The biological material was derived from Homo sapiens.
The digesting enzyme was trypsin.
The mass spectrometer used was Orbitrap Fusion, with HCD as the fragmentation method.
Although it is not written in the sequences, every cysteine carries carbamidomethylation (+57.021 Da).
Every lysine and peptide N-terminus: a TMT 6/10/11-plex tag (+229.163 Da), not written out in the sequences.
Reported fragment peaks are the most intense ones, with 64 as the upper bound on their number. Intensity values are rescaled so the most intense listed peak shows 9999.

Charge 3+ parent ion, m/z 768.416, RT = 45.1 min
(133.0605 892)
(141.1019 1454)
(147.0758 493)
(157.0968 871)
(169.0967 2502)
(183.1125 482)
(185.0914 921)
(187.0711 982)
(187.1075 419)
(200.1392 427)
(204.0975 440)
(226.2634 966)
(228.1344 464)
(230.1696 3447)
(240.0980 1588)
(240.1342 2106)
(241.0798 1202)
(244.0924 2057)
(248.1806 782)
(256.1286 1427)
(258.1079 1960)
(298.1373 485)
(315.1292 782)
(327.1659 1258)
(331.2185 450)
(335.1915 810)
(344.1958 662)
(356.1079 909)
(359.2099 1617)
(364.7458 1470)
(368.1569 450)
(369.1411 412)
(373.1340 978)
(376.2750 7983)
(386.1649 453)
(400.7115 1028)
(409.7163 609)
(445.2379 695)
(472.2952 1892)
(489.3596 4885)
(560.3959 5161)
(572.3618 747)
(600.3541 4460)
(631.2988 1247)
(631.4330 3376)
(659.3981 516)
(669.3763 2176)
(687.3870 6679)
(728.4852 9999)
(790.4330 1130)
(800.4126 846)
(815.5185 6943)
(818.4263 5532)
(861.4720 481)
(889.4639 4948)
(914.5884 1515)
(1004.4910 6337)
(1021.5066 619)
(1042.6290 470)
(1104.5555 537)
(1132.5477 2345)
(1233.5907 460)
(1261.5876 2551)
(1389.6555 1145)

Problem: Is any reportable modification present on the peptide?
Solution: No, none.

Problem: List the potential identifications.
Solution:
1. ELQSMADQEQVSPAAIK - almost certain

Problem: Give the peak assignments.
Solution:
y5: 728.49
y1: 376.28
y6: 815.52
b4: 687.39
b7: 1004.49
b5: 818.43
y3: 560.40
b6: 889.46
y2: 489.36
b3: 600.35
intact tag: 230.17
y4: 631.43
b9: 1261.59
internal PA: 169.10
b8: 1132.55
b4-H2O: 669.38
internal PAA: 240.13
internal DQ: 244.09
internal QE: 258.11
b2: 472.30
b1: 359.21
internal QE-H2O: 240.10
y7: 914.59
y5²⁺: 364.75
internal PA-CO: 141.10
internal SPA: 256.13
internal SPAA: 327.17
b10: 1389.66
a5: 790.43
internal AD: 187.07
internal DQE: 373.13
internal SP: 185.09
internal SP-CO: 157.10
b5-H2O: 800.41
internal ADQ: 315.13
a3: 572.36
a8: 1104.56
a6: 861.47
internal QV: 228.13
a9: 1233.59
internal QEQ: 386.16
a1: 331.22
internal QEQ-H2O: 368.16
internal QV-CO: 200.14
internal VS: 187.11

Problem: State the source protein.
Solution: Pyrroline-5-carboxylate reductase 1, mitochondrial (PYCR1, P32322), residues 267 to 283.